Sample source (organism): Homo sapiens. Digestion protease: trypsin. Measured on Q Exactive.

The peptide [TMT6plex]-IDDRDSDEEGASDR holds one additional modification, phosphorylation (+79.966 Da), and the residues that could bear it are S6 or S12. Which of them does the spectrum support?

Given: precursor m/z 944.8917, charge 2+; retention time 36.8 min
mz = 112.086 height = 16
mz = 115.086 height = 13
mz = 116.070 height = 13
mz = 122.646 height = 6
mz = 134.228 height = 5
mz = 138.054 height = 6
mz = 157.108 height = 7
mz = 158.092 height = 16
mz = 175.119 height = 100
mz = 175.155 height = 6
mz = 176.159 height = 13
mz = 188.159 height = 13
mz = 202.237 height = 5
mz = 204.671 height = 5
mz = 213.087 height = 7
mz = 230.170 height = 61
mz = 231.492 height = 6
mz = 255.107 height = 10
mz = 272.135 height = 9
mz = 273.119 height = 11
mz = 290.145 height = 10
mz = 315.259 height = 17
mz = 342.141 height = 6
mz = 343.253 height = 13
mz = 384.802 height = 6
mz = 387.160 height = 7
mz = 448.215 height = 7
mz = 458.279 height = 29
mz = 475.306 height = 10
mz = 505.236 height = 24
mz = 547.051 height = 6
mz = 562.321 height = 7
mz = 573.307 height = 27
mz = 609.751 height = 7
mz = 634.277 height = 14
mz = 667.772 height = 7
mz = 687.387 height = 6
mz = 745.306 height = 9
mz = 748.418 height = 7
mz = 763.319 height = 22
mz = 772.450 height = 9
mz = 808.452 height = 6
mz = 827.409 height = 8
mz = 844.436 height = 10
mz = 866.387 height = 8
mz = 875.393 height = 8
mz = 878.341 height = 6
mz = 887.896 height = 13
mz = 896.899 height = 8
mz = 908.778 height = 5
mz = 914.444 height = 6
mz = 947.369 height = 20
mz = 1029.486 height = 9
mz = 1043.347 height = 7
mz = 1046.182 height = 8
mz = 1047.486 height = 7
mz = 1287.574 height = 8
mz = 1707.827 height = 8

[TMT6plex]-IDDRDS[Phospho]DEEGASDR, modified at S6. The assignment to S6 agrees with y5 at 505.236, y6 at 634.277 and y7 at 763.319, while the assignment to S12 does not.

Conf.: high
Annotated peaks:
- y1, 175.119
- cleaved tag, 230.170
- b2, 458.279
- b3, 573.307
- y5, 505.236
- y7, 763.319
- y9-98, 947.369
- a1, 315.259
- imm. R-17, 112.086
- y1-17, 158.092
- y6, 634.277
- b1, 343.253
- y2-17, 273.119
- y2, 290.145
- b5, 844.436
- y2-18, 272.135
- y7-18, 745.306
- b5-17, 827.409
- y1-18, 157.108
- y4, 448.215
- internal DDR, 387.160
- y11-98^2, 609.751
- y8, 878.341